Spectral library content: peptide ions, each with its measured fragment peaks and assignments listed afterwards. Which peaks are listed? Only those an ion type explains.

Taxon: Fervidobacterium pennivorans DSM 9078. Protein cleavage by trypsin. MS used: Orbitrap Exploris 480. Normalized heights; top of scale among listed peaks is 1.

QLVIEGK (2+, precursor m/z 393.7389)
    x 129.102, h 0.401, annotation y1-H2O
    x 130.086, h 0.171, annotation y1-NH3
    x 147.113, h 0.247, annotation y1
    x 185.165, h 0.231, annotation internal LV-CO
    x 186.124, h 0.204, annotation y2-H2O
    x 187.108, h 0.051, annotation y2-NH3
    x 204.134, h 1.000, annotation y2
    x 213.160, h 0.132, annotation internal LV
    x 214.155, h 0.316, annotation a2
    x 215.137, h 0.018, annotation internal IE-CO
    x 224.139, h 0.377, annotation b2-H2O
    x 242.150, h 0.086, annotation b2
    x 243.134, h 0.056, annotation internal IE
    x 273.168, h 0.072, annotation y5^2
    x 300.154, h 0.026, annotation internal IEG
    x 315.167, h 0.575, annotation y3-H2O
    x 323.208, h 0.341, annotation b3-H2O
    x 324.191, h 0.096, annotation b3-NH3
    x 333.177, h 0.532, annotation y3
    x 341.217, h 0.041, annotation b3
    x 342.203, h 0.022, annotation internal VIE
    x 384.734, h 0.822, annotation parent-H2O^2
    x 428.252, h 0.016, annotation y4-H2O
    x 436.290, h 0.137, annotation b4-H2O
    x 446.261, h 0.699, annotation y4
    x 545.329, h 0.525, annotation y5
    x 565.335, h 0.152, annotation b5-H2O
    x 622.354, h 0.047, annotation b6-H2O
    x 640.369, h 0.051, annotation b6
    x 658.417, h 0.082, annotation y6
Reliability: 0.99